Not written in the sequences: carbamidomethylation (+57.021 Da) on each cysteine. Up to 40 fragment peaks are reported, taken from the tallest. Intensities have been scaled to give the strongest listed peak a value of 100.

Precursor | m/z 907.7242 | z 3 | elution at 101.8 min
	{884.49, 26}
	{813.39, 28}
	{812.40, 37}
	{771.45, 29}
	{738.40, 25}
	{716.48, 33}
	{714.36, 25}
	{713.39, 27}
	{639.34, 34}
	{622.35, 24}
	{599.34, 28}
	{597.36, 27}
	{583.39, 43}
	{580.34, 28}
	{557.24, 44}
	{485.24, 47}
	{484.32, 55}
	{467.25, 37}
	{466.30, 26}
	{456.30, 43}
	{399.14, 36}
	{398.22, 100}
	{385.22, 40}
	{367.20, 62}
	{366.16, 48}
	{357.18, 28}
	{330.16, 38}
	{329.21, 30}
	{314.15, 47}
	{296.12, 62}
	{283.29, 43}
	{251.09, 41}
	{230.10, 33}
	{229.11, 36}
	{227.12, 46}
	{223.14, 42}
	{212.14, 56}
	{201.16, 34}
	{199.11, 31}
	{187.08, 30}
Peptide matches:
#1 AESGPDLRYEM[Oxidation]TYSGGGGGGGGGGGGGTSR picked at isotope +1 (very low)
Fragment annotation:
| m/z | ion |
|---|---|
| 201.16 | b2 |
| 557.24 | b6 |

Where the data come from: Digest: trypsin. Fragmentation = HCD. Expect fragment mass errors of up to 0.5 m/z.